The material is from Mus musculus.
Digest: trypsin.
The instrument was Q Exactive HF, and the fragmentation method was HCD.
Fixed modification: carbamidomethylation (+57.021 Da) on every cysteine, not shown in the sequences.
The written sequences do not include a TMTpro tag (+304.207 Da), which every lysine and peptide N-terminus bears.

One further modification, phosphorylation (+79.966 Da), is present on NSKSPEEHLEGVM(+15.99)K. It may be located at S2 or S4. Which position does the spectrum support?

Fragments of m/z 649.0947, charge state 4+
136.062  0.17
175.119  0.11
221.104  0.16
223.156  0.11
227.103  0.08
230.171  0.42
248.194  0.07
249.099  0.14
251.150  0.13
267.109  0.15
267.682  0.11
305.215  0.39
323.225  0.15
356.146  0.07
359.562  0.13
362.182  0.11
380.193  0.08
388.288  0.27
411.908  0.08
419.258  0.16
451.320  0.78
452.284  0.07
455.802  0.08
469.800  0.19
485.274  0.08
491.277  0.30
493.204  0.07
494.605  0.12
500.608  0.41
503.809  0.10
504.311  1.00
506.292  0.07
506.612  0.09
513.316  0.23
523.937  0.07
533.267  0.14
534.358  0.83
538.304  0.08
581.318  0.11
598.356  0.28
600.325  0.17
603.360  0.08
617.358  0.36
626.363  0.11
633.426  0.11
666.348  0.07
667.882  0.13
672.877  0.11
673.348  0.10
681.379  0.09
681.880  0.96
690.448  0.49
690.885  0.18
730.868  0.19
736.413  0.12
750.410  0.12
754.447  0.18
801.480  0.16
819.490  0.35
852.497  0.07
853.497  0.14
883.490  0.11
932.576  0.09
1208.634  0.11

The modification is located at S4, i.e. NSKS(+79.97)PEEHLEGVM(+15.99)K. The observation of b3²⁺ at 469.800 and b2 at 506.292 is consistent with S4 and inconsistent with S2.

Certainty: 99%
Identified fragments: 451.32 = y1; 598.36 = y2; 754.45 = y4; 883.49 = y5; 419.26 = b1; 506.29 = b2; 469.80 = b3²⁺; 666.35 = b6²⁺; 730.87 = b7²⁺; 533.27 = b8³⁺; 534.36 = y2-CH4SO; 633.43 = y3-CH4SO; 690.45 = y4-CH4SO; 819.49 = y5-CH4SO; 932.58 = y6-CH4SO; 504.31 = b4-H3PO4²⁺; 617.36 = b6-H3PO4²⁺; 681.88 = b7-H3PO4²⁺; 750.41 = b8-H3PO4²⁺; 356.15 = internal-PEE; 362.18 = internal-EHL-H2O; 380.19 = internal-EHL; 493.20 = internal-PEEH; 305.22 = cleaved tag